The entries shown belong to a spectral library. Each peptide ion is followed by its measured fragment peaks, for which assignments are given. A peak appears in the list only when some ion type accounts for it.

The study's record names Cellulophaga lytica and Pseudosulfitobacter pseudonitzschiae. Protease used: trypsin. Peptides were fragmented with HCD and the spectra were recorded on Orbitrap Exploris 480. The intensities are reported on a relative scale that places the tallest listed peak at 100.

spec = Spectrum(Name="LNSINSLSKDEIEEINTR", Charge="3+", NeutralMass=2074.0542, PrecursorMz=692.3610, mz=[175.119, 200.140, 202.083, 211.108, 228.135, 297.156, 315.167, 390.210, 503.295, 623.819, 632.337, 667.335, 723.876, 761.380, 767.394, 815.411, 815.904, 824.414, 874.465, 880.959, 915.467, 915.966, 924.474, 972.987, 981.493, 1003.509, 1118.533, 1201.611, 1246.620, 1333.660], intensity=[13, 14, 16, 25, 65, 40, 50, 27, 34, 14, 50, 26, 15, 97, 29, 15, 22, 95, 32, 34, 12, 18, 100, 17, 49, 22, 50, 15, 28, 35], label=["y1", "a2", "internal NS", "b2-NH3", "b2", "b3-H2O", "b3", "y3", "y4", "y10++", "y5", "y11++", "y12++", "y6", "y13++", "y14-H2O++", "y14-NH3++", "y14++", "y7", "y15++", "y16-H2O++", "y16-NH3++", "y16++", "y17-NH3++", "y17++", "y8", "y9", "b11", "y10", "y11"])
Chance of being right: 99%